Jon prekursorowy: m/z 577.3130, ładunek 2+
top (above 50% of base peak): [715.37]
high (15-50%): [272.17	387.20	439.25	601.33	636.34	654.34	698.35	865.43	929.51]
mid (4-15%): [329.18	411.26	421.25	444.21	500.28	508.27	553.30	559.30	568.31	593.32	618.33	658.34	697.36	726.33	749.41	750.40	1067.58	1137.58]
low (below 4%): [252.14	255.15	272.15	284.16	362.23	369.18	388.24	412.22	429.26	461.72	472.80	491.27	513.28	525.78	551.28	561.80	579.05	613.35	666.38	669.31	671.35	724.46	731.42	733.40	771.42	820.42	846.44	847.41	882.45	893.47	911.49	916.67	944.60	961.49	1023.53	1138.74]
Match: unidentified
Neutral mass: 1152.611 Da

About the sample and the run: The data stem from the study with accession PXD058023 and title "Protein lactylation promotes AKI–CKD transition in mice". Sample: Mus musculus. Sample details: material: kidney. Enzyme: trypsin. Run on timsTOF Pro. The peak lists were processed by MaxQuant, which moves fragments of known charge to their 1+ m/z.